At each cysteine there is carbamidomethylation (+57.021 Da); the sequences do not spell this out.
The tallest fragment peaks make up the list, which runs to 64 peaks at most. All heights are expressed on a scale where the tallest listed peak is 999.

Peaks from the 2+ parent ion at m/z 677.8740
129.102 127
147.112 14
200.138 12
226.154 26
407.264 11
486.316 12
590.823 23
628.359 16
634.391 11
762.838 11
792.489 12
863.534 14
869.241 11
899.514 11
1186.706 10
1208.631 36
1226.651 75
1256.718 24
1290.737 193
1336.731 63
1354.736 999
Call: KSM[+15.9949]ETKVQFLK - 90%
Molecular formula: C60H103N15O18S
Calculated mass: 1353.7326 Da
Error: +0.6 ppm
Bond coverage: 5 of 10
Ion assignments:
147.112: y1
407.264: y3
634.391: y5
863.534: y7
1226.651: y10
1208.631: b10
129.102: y1-H2O
1354.736: prec

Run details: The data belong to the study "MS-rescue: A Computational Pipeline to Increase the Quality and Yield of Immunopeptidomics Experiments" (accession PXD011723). Source species: Homo sapiens. Recorded for this sample: strain: Jurkat; material: cells; health: T-cell acute lymphoblastic leukemia; treatment: lysis with sodium deoxycholate; dose: 0.25% (w/v); extract: HLA class I immunoprecipitation (W6/32); fraction: pooled odd fractions. No enzymatic digestion preceded the measurement of these peptides. Which instrument? Orbitrap Fusion Lumos.